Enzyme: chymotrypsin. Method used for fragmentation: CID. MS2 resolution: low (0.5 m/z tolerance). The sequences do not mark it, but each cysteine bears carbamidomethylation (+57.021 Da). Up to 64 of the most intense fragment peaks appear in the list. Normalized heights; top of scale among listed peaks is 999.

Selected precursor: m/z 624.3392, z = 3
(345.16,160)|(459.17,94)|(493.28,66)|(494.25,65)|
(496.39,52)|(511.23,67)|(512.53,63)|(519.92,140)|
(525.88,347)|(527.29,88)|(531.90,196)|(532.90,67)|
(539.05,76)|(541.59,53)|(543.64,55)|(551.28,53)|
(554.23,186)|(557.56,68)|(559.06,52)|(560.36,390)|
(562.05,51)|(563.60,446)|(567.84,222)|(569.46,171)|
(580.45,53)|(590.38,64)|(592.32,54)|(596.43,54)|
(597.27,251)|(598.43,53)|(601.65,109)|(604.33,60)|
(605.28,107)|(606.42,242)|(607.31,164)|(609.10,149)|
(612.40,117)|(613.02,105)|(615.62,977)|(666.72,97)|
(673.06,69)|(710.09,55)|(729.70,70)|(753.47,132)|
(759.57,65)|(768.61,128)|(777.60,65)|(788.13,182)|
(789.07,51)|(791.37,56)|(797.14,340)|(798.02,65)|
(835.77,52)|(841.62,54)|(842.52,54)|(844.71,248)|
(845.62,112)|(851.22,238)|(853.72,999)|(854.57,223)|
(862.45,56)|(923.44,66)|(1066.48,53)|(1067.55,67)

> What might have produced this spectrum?
GLNELKPISKGGHSSSLF
Posterior probability: 0.99

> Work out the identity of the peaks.
791.37 (y8); 560.36 (y11++); 609.10 (y12++); 673.06 (y13++); 729.70 (y14++); 851.22 (y16++); 567.84 (y16+++); 527.29 (b5); 666.72 (b13++); 710.09 (b14++); 753.47 (b15++); 797.14 (b16++); 853.72 (b17++); 788.13 (b16-H2O++); 844.71 (b17-H2O++); 531.90 (b10-H2O++ or b16+++); 569.46 (b11++ or b17+++)

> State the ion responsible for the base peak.
The annotation at m/z 853.72 is b17++, which stands for the first 17 residues (GLNELKPISKGGHSSSL), charge 2+.

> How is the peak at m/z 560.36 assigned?
m/z 560.36: y11++, the last 11 residues (ISKGGHSSSLF), charge 2+.

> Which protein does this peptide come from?
Mannosyl-oligosaccharide 1,2-alpha-mannosidase IA (MAN1A1, P33908), residues 216 to 233.